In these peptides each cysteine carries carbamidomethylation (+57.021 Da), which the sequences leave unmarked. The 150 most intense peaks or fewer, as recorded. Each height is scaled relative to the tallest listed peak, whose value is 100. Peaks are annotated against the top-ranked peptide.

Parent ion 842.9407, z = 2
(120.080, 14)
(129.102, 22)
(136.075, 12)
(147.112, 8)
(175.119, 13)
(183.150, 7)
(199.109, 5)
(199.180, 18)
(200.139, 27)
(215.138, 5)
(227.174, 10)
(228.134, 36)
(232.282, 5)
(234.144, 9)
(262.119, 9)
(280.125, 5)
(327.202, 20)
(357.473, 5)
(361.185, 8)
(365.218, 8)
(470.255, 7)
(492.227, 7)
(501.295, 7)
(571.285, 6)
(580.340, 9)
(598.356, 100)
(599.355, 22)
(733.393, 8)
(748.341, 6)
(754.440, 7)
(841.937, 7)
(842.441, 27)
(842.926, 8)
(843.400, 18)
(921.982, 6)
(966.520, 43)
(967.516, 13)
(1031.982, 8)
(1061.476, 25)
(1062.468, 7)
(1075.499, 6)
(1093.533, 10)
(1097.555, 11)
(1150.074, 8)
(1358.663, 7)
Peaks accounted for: 147.112 = y1 +K, 234.144 = y2 +S, 501.295 = y5 +PAV, 598.356 = y6 +P, 754.440 = y8 +GV, 966.520 = y10 +PD, 1097.555 = y11 +M, 1358.663 = y13 +FN, 228.134 = b2 +NI, 327.202 = b3 +V, 129.102 = y1-H2O, 580.340 = y6-H2O, 571.285 = b5-NH3, 200.139 = a2, 262.119 = FN internal, 361.185 = VFN internal, 365.218 = VPPA internal, 492.227 = VFNM internal, 120.080 = imm(F), 599.355 = y6 iso1, 967.516 = y10 iso1
Best candidate: NIVFNMPDGVPPAVSK (0.99)
Intensity explained: 62% | Backbone bonds with an ion: 9 of 15 | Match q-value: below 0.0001 | Organism: Bacillus atrophaeus | Observed mass: 1683.867 Da | Order not shown by the fragments: N1-I2, F4-N5, P7-D8, G9-V10, P12-V14

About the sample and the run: The sample is from Bacillus atrophaeus ATCC 9372. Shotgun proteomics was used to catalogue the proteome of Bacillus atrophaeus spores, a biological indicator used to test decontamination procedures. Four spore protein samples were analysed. Sample details: strain: ATCC 9372; material: spores; extract: SDS-PAGE single band, trypsin digest. Cleavage enzyme: trypsin. Note that the instrument was Q Exactive HF.